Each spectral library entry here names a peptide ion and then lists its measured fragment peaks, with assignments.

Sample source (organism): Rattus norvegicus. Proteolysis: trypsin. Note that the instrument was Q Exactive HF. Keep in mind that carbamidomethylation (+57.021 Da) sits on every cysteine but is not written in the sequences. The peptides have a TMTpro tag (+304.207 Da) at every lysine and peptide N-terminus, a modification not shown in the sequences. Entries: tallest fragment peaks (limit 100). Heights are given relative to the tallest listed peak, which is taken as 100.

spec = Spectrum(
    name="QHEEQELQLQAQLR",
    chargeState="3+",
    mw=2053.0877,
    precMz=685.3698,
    data=[(110.0712,52.44,"immonium H"),(158.0923,3.67,"y1-NH3"),(175.1189,18.13,"y1"),(197.1284,4.04),(225.1234,3.10),(230.1701,5.71),(233.1803,3.49),(240.0978,5.88,"EQ-H2O internal"),(241.0819,5.45),(242.1499,8.15,"LQ internal"),(258.1084,8.18,"EQ internal"),(267.1088,4.34,"HE internal"),(271.1773,3.75,"y2-NH3"),(288.2030,6.13,"y2"),(305.2144,8.03,"cleaved tag"),(311.1350,2.99),(323.2250,13.16),(348.2564,3.05),(349.6893,2.54),(353.1820,6.14,"QEL-H2O internal"),(369.1406,5.89,"EEQ-H2O internal"),(371.1923,3.82,"QEL internal"),(376.2514,3.09),(387.1510,3.35,"EEQ internal"),(399.2348,3.15,"y3-NH3"),(405.2782,5.11,"a1"),(416.2615,6.85,"y3"),(423.2239,18.44),(432.2701,3.07),(433.2729,53.47,"b1"),(440.2829,4.14),(441.2458,3.49,"QLQA internal"),(451.3199,5.11),(469.7368,5.74,"b5-H2O^2"),(470.2717,2.62,"y4-NH3"),(478.2395,2.98),(487.2987,24.85,"y4"),(489.3356,2.63),(520.7520,3.31),(542.3369,26.03,"a2"),(560.3729,5.68),(570.3317,65.23,"b2"),(590.7990,3.88,"b7-H2O^2"),(597.3484,2.76),(598.3306,8.18,"y5-NH3"),(615.3574,45.65,"y5"),(653.4199,6.65),(654.8284,2.57,"b8-H2O^2"),(671.3795,17.99,"a3"),(699.3745,71.39,"b3"),(711.4144,3.30,"y6-NH3"),(728.4416,71.83,"y6"),(800.4217,14.15,"a4"),(828.4169,74.80,"b4"),(838.4893,4.08),(839.4735,23.29,"y7-NH3"),(856.4997,80.86,"y7"),(928.4804,14.95,"a5"),(934.5452,2.59),(952.5585,5.98,"y8-NH3"),(956.4754,70.75,"b5"),(969.5841,58.30,"y8"),(1038.5081,2.40),(1057.5229,19.78,"a6"),(1066.5050,8.83),(1068.4917,11.17,"b6-NH3"),(1080.6176,4.09,"y9-H2O"),(1081.6040,6.03,"y9-NH3"),(1085.5183,100.00,"b6"),(1098.6271,37.67,"y9"),(1145.6971,4.58),(1149.7086,7.06),(1170.6080,5.95,"a7"),(1181.5782,4.20,"b7-NH3"),(1198.6022,28.44,"b7"),(1210.6733,3.45),(1213.7061,3.41),(1215.6292,6.21),(1226.6855,23.41,"y10"),(1309.6371,4.15,"b8-NH3"),(1320.6917,3.43),(1326.6617,15.08,"b8"),(1337.7195,3.48,"y11-H2O"),(1338.7083,4.51,"y11-NH3"),(1355.7286,18.92,"y11"),(1370.8328,5.39),(1439.7457,3.35,"b9"),(1467.7494,2.39,"y12-NH3"),(1484.7721,6.48,"y12"),(1621.8315,6.30,"y13"),(1875.9390,4.53),(1879.9446,3.63),(1894.9615,7.15),(1958.7452,8.78),(2018.0568,4.15),(2036.0723,5.20),(2053.1089,4.40),(2053.2422,10.14),(3622.7551,2.93),(3633.7717,2.57)]
)
Reliability: 99%

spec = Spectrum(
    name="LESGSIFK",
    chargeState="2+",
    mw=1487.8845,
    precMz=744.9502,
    data=[(110.0712,7.24),(120.0807,3.72,"immonium F"),(136.0756,2.13),(174.1528,1.53),(175.1189,3.01),(176.1595,1.67),(179.1696,3.22),(230.1701,14.86),(232.1768,5.67),(233.1802,10.42),(290.1811,1.56),(305.2143,16.54,"cleaved tag"),(323.2248,7.32),(348.2565,1.65),(388.2880,3.81),(390.3036,6.60,"a1"),(418.2983,15.65,"b1"),(419.2576,4.21,"y5-H2O^2"),(440.2830,3.38),(451.3198,29.53,"y1"),(519.3453,2.24,"a2"),(520.3049,2.86),(547.3408,12.76,"b2"),(548.3000,8.14),(548.3742,2.54),(564.4036,5.02),(598.3883,18.71,"y2"),(634.3724,5.73,"b3"),(651.4362,8.50),(661.3846,6.12),(691.3947,5.00,"b4"),(711.4728,5.74,"y3"),(750.4311,4.35,"a5"),(760.4152,3.71,"b5-H2O"),(763.4327,1.60),(778.4265,19.40,"b5"),(782.4208,2.11),(790.4243,3.30),(792.4323,2.68),(798.5068,4.09,"y4"),(814.5009,1.51),(815.5031,4.33),(855.5261,7.28,"y5"),(860.4435,1.51),(863.5161,5.08,"a6"),(873.4996,6.09,"b6-H2O"),(878.4590,3.50),(886.5410,3.38),(891.5116,14.94,"b6"),(914.4718,1.79),(942.5582,12.63,"y6"),(1010.5846,2.30),(1051.6396,4.29),(1053.5901,2.12,"y7-H2O"),(1056.5920,2.46),(1071.6010,11.06,"y7"),(1095.5824,2.70),(1148.6935,1.69),(1157.6090,1.51),(1184.6876,5.38),(1187.6051,4.85),(1233.7806,2.76),(1256.7332,3.70),(1259.7360,3.66),(1260.6478,3.17),(1261.7754,5.56),(1280.7111,3.68),(1284.7252,2.09),(1310.7388,7.07),(1313.7510,7.21),(1317.7419,1.99),(1327.7539,59.15),(1331.7667,62.94),(1346.7358,2.29),(1357.7559,2.14),(1389.7753,2.74),(1391.7106,1.73),(1395.7188,1.68),(1409.7465,1.79),(1414.7657,1.90),(1417.7708,5.95),(1419.6949,1.76),(1422.7094,4.55),(1440.8383,3.79),(1470.8832,3.14),(1488.8925,100.00,"prec"),(1508.7396,3.76),(1552.8425,2.19),(1570.8800,2.30),(1580.8400,5.88),(1638.8711,1.51),(1649.8525,1.86),(1667.8671,4.38),(1683.9764,2.08),(1927.0540,2.85),(2001.0925,2.61),(2054.1133,7.53),(2058.1311,3.33),(2071.1292,19.87),(2075.1428,44.97)]
)
Reliability: 99%

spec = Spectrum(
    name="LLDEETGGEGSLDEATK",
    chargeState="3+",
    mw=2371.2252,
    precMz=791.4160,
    data=[(110.0711,10.46),(115.0500,3.91,"GG internal"),(120.0807,4.23),(141.0657,2.84,"TG-H2O internal"),(145.0607,4.15,"GS internal"),(159.0762,4.96,"TG internal"),(169.0606,3.03,"GE-H2O internal"),(173.1283,4.58,"SL-CO internal"),(175.1187,4.21),(187.0712,16.31,"GE internal"),(201.1232,6.13,"SL internal"),(213.0868,3.65),(216.0977,6.19,"TGG internal"),(217.0817,3.91,"DE-CO internal"),(229.1181,8.80,"LD internal"),(230.1700,9.97),(232.1767,3.42),(233.1801,7.43),(238.0821,2.59),(240.1341,5.18),(244.0926,14.43,"GGE internal"),(245.0767,13.40,"DE internal"),(256.0927,4.98),(301.1141,4.27,"GGEG internal"),(305.2142,12.39,"cleaved tag"),(313.1142,2.89),(316.1139,5.11,"DEA internal"),(316.1468,6.31),(323.2249,9.27),(345.1401,6.68,"ETGG internal"),(355.1608,2.65),(358.1606,4.06,"LDE internal"),(373.1715,6.40,"GSLD internal"),(388.2877,6.81),(390.3033,5.18,"a1"),(402.1618,2.49),(418.2983,27.64,"b1"),(440.2827,7.50),(450.3170,3.70),(451.3197,72.17,"y1"),(484.2031,3.23),(531.3824,29.35,"b2"),(534.3562,3.57,"y2-H2O"),(551.3646,5.90),(552.3674,100.00,"y2"),(562.3519,2.58),(565.2975,4.99),(605.3941,11.66,"y3-H2O"),(622.4023,3.36),(623.4045,63.23,"y3"),(644.3165,3.59),(645.4069,3.26),(646.4095,51.61,"b3"),(678.3814,13.24),(734.4369,15.70,"y4-H2O"),(747.4628,4.58),(749.3632,10.32),(752.4472,36.82,"y4"),(773.4037,6.68),(773.4482,5.72),(774.4319,12.68),(775.4520,57.67,"b4"),(849.4634,15.56,"y5-H2O"),(866.4722,3.17),(867.4739,70.12,"y5"),(876.5012,11.28,"a5"),(886.4840,8.11,"b5-H2O"),(903.4929,4.48),(904.4941,98.73,"b5"),(959.5359,4.10),(961.5124,4.06),(962.5494,5.63,"y6-H2O"),(969.5209,6.49),(977.5482,5.72,"a6"),(980.5585,17.18,"y6"),(987.5317,34.77,"b6-H2O"),(1005.5422,65.09,"b6"),(1016.5561,3.31),(1026.5414,6.13),(1044.5530,36.91,"b7-H2O"),(1049.5781,3.32,"y7-H2O"),(1062.5637,38.38,"b7"),(1067.5906,5.13,"y7"),(1101.5750,15.16,"b8-H2O"),(1106.6017,5.26,"y8-H2O"),(1119.5854,45.80,"b8"),(1124.6136,10.59,"y8"),(1186.5902,2.42),(1220.6322,7.18,"a9"),(1230.6169,11.25,"b9-H2O"),(1248.6281,37.70,"b9"),(1305.6489,14.32,"b10"),(1346.6757,3.77),(1356.6593,8.69),(1364.6864,4.24,"a11"),(1374.6711,26.73,"b11-H2O"),(1392.6819,12.10,"b11"),(1459.7570,2.80),(1487.7542,2.67,"b12-H2O"),(1602.7793,4.92,"b13-H2O")]
)
Reliability: 99%

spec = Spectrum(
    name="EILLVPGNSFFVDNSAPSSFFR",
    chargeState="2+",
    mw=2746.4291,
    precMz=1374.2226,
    data=[(120.0805,1.25,"immonium F"),(138.0549,8.00),(168.0655,3.35),(175.1190,3.02,"y1"),(186.0760,2.46),(204.0866,4.52),(227.3396,1.17),(230.1700,3.12),(232.1763,1.22),(233.1805,1.91),(269.1241,1.05,"PGN internal"),(274.0925,2.82),(305.2143,3.17,"cleaved tag"),(322.1870,1.10,"y2"),(366.1393,1.80),(406.2620,4.65,"a1"),(434.2569,34.79,"b1"),(519.3461,6.90,"a2"),(547.3409,35.79,"b2"),(556.2863,1.14,"y4"),(632.4294,4.99,"a3"),(650.2927,1.01,"PGNSFF internal"),(660.4249,65.38,"b3"),(723.3442,4.43,"y6-NH3"),(740.3727,10.64,"y6"),(745.5145,7.31,"a4"),(749.3625,1.55),(773.5088,100.00,"b4"),(794.3847,1.15,"y7-NH3"),(811.4084,3.59,"y7"),(844.5817,6.62,"a5"),(864.3895,1.15),(865.3903,1.35),(872.5770,66.99,"b5"),(898.4407,1.65,"y8"),(899.4463,2.31),(995.4587,1.06,"y9-NH3"),(996.4604,1.79),(1012.4844,48.54,"y9"),(1127.5104,7.19,"y10"),(1136.4980,1.37),(1226.5790,3.35,"y11"),(1356.6350,1.57),(1521.7200,1.96),(1607.7513,4.73,"y14"),(1702.7576,1.06),(1722.7975,1.70),(1779.8064,1.90),(1858.8466,6.81,"y17-NH3"),(1860.8418,2.63),(1876.8685,93.95),(1957.9240,1.40,"y18-NH3"),(1975.9388,12.07),(2089.0232,6.27),(2202.1091,4.32),(2315.1970,1.97),(2587.3047,2.54),(2591.3105,1.75),(2730.4131,3.81)]
)
Reliability: 99%